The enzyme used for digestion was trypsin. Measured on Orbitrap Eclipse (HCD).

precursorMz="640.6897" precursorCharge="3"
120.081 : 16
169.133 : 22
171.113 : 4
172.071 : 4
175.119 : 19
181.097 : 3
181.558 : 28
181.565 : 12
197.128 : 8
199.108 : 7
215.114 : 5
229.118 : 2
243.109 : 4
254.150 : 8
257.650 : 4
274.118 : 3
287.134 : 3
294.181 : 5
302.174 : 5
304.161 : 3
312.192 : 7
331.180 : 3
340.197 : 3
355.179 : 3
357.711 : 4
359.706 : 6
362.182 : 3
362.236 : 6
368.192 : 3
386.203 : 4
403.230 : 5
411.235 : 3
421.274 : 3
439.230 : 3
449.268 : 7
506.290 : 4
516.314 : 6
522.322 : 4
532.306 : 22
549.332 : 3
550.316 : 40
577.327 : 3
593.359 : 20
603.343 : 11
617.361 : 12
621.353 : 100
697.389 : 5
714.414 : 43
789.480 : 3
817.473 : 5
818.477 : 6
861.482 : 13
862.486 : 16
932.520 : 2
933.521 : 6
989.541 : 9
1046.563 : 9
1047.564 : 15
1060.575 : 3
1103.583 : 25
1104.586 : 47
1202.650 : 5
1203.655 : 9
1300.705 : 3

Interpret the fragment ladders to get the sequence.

In neutral form, the 3+ precursor at m/z 640.6897 has a mass of 1919.047 Da.

y ions, from the C-terminus, starting at water plus a proton (19.018):
y1 175.119: +156.101 = R
y2 304.161: +129.042 = E
y3 403.230: +99.069 = V
y4 516.314: +113.084 = L/I
y5 617.361: +101.047 = T
y6 714.414: +97.053 = P
y7 861.482: +147.068 = F
y8 932.520: +71.038 = A
y9 989.541: +57.021 = G
y10 1046.563: +57.022 = G
y11 1103.583: +57.020 = G
y12 1202.650: +99.067 = V
Last y ion to MH+: 717.40 = a gap, left open

b series (read from the N-terminus; start 1.007, a proton):
b1 362.236: +361.229 = G with the terminal +304.21
b2 449.268: +87.032 = S
b3 550.316: +101.048 = T
b4 621.353: +71.037 = A
b6 817.473: +196.120 = a mass that would fit P + V

From b 621.353, y 1202.650 and the neutral mass: 97.06 = P

For the matched peptide, (+304.21)-GSTAPVGGGAFPTIVER, the calculated mass is 1919.044 Da. These steps cannot tell L from I.

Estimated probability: 99%
What each peak is:
* 120.081 = Imm-F
* 169.133 = internal-PV-CO
* 171.113 = internal-PT-CO
* 172.071 = internal-GGG
* 175.119 = y1
* 181.097 = internal-PT-H2O
* 197.128 = internal-PV
* 199.108 = internal-PT
* 229.118 = internal-VE
* 243.109 = internal-GGGA
* 254.150 = internal-PVG
* 287.134 = y2-NH3
* 294.181 = internal-PTI-H2O
* 304.161 = y2
* 312.192 = internal-PTI
* 357.711 = y6 2+
* 362.236 = b1
* 368.192 = internal-PVGGG
* 386.203 = y3-NH3
* 403.230 = y3
* 421.274 = a2
* 439.230 = internal-PVGGGA
* 449.268 = b2
* 516.314 = y4
* 522.322 = a3
* 532.306 = b3-H2O
* 550.316 = b3
* 593.359 = a4
* 603.343 = b4-H2O
* 617.361 = y5
* 621.353 = b4
* 697.389 = y6-NH3
* 714.414 = y6
* 789.480 = a6
* 817.473 = b6
* 861.482 = y7
* 932.520 = y8
* 989.541 = y9
* 1046.563 = y10
* 1103.583 = y11
* 1202.650 = y12